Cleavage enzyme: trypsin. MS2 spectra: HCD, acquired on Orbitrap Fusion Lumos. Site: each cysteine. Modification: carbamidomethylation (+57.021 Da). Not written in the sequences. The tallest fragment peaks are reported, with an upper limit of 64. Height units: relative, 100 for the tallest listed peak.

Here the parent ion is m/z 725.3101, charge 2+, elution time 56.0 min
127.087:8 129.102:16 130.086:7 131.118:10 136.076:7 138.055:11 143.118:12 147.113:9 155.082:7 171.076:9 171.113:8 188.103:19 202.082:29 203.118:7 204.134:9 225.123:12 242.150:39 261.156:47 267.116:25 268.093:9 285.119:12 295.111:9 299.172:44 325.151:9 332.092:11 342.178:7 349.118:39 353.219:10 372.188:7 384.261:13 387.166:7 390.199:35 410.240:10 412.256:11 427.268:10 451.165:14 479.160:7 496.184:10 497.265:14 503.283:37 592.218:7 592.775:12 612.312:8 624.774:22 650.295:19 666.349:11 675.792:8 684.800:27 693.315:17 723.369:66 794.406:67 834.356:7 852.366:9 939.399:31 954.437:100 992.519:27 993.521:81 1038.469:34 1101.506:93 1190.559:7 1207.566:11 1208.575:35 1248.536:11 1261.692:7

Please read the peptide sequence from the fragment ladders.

Precursor m/z 725.3101, charge 2+, neutral mass 1448.606 Da.

y series from the C-terminal end, starting value H2O + H+ (19.018):
y1 147.113: +128.095 = K
y2 204.134: +57.021 = G
y3 261.156: +57.022 = G
y4 390.199: +129.043 = E
y5 503.283: +113.084 = L/I
y6 666.349: +163.066 = Y
y7 723.369: +57.020 = G
y8 794.406: +71.037 = A
y9 954.437: +160.031 = C(+57.02)
y10 1101.506: +147.069 = F
y11 1248.536: +147.030 = M(+15.99)
Subtracting the last y ion from MH+: 201.08 = a gap (could be N + S, in either order)

From the N-terminus, the b series, with one proton (1.007) as its origin:
b2 202.082: +201.075 = a gap (could be N + S, in either order)
b3 349.118: +147.036 = M(+15.99)
b4 496.184: +147.066 = F

These steps get as far as (201.075 Da)M[+15.9949]FCAGYLEGGK, leaving the gaps open. Read L as L or I.

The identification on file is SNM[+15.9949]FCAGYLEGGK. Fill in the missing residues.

201.075 = SN (calculated 201.075)
Calculated mass 1448.606 Da; observed 1448.606 Da.

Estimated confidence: 99%
Identified fragments:
129.102 y1-18
130.086 y1-17
136.076 immonium Y
147.113 y1
202.082 b2
204.134 y2
261.156 y3
267.116 int. M[+15.9949]F-28
285.119 b3-64
295.111 int. M[+15.9949]F
332.092 b3-17
349.118 b3
372.188 y4-18
390.199 y4
479.160 b4-17
496.184 b4
503.283 y5
592.218 b5-64
592.775 y11-64^2+
624.774 y11^2+
666.349 y6
693.315 prec-64^2+
723.369 y7
794.406 y8
954.437 y9
1101.506 y10
1248.536 y11